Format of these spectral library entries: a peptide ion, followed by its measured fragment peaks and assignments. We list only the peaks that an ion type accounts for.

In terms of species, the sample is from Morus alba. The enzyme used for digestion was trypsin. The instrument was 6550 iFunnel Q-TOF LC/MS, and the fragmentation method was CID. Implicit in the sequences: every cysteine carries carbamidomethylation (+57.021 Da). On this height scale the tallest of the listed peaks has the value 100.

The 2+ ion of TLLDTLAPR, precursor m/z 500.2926
86.097 100 immonium L/I
112.086 13 immonium R-17
187.142 30 a2
215.137 32 b2
343.203 19 y3
443.253 8 b4
544.302 13 b5
557.342 19 y5
785.452 36 y7
Probability: 90%

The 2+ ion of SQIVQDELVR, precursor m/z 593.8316
72.082 8 immonium V
86.095 7 immonium L/I
158.091 4 y1-17
175.118 6 y1
198.086 15 b2-18
199.067 6 b2-17
216.098 100 b2
274.183 5 y2
329.183 47 b3
369.257 6 y3-18
428.247 15 b4
486.273 6 y8^2
631.337 8 y5
759.400 35 y6
858.461 40 y7
971.547 30 y8
Probability: 90%